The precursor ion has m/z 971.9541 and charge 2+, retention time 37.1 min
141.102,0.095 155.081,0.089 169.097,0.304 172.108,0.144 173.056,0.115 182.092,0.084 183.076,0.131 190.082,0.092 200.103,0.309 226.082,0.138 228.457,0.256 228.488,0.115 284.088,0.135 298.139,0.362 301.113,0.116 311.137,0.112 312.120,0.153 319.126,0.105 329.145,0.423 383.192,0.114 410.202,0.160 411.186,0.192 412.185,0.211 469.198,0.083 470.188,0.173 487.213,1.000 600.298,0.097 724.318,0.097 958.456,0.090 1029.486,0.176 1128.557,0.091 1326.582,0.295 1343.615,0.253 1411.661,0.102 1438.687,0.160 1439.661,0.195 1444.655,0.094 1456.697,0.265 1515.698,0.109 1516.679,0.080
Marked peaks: 190.082 is y2, 319.126 is y3, 487.213 is y5, 600.298 is y6, 1444.655 is y13, 1515.698 is y14, 200.103 is b2, 329.145 is b3, 1343.615 is b12, 1456.697 is b13, 173.056 is y2-NH3, 301.113 is y3-H2O, 469.198 is y5-H2O, 470.188 is y5-NH3, 182.092 is b2-H2O, 183.076 is b2-NH3, 311.137 is b3-H2O, 312.120 is b3-NH3, 410.202 is b4-H2O, 411.186 is b4-NH3, 724.318 is b7-NH3, 1326.582 is b12-NH3, 1438.687 is b13-H2O, 1439.661 is b13-NH3, 172.108 is a2, 141.102 is int(PA-CO), 169.097 is int(PA), 298.139 is int(PAE), 412.185 is int(PAEN)
Call: QAEVANQETKEDLPAENG
P(correct): 0.90
Close rivals: none in contention
PTMs: none
Error: +1.1 ppm
Matched intensity: 81%
Cleavages seen: 8 of 17
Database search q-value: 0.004
From protein: Non-histone chromosomal protein HMG-14 (HMGN1, P05114)
Protein positions: 62-79
Precursor neutral mass: 1941.894 Da
Termini: one end was not made by the enzyme

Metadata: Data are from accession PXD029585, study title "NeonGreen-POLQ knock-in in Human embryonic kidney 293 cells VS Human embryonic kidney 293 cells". The specimen is from Homo sapiens. Sample conditions: strain: HEK-293T; material: nuclear extract; extract: mNeonGreen-Trap immunoprecipitation. The peptides come from proteins digested with trypsin. Which instrument and fragmentation? Orbitrap Exploris 480 and HCD.